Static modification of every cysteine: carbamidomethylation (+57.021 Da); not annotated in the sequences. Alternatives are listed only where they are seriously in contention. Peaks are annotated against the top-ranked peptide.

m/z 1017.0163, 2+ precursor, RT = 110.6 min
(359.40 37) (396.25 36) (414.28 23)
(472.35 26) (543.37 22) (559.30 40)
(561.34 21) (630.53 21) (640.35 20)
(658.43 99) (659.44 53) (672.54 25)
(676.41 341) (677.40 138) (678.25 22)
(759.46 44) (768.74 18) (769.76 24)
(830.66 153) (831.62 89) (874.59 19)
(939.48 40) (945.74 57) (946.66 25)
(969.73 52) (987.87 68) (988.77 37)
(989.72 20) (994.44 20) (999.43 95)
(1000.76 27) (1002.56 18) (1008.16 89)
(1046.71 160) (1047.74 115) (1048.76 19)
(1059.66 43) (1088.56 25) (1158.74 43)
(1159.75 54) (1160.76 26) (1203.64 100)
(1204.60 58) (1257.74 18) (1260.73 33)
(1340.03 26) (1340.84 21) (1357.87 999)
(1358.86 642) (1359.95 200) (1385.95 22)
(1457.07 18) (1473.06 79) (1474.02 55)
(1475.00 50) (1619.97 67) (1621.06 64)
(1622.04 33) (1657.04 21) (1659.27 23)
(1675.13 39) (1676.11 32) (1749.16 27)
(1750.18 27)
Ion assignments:
  359.40 y3+ +PSR
  472.35 y4+ +L
  672.54 y6+ +LS
  759.46 y7+ +S
  830.66 y8+ +A
  945.74 y9+ +D
  1046.71 y10+ +T
  1159.75 y11+ +I
  1260.73 y12+ +T
  1357.87 y13+ +P
  1619.97 y15+ +FD
  1749.16 y16+ +E
  414.28 b3+ +(+27.99)-QKE
  561.34 b4+ +F
  676.41 b5+ +D
  874.59 b7+ +PT
  1088.56 b9+ +IT
  1203.64 b10+ +D
  396.25 b3-H2O+
  543.37 b4-H2O+
  658.43 b5-H2O+
  969.73 b8-H2O+
  1257.74 b11-NH3+
  1657.04 b15-H2O+
  1008.16 parent-H2O++
  677.40 b5+ isotope
  831.62 y8+ isotope
  946.66 y9+ isotope
  1047.74 y10+ isotope
  1160.76 y11+ isotope
  1204.60 b10+ isotope
  1358.86 y13+ isotope
  1621.06 y15+ isotope
  1750.18 y16+ isotope
Leading candidate: (+27.99)-QKEFDPTITDASLSLPSR (80%)

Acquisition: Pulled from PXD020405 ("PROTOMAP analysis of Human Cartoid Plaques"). The sample derives from Homo sapiens. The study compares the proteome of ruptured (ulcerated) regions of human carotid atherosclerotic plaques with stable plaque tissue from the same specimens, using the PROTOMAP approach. Conditions of this sample: material: carotid atherosclerotic plaque tissue; clinical group: carotid atherosclerosis; method: SDS-PAGE in-gel tryptic digest, label-free LC-MS/MS; fraction: gel band 7. enzyme=trypsin. Fragmented by CID. Low-resolution MS/MS; allow 0.5 m/z on fragment masses.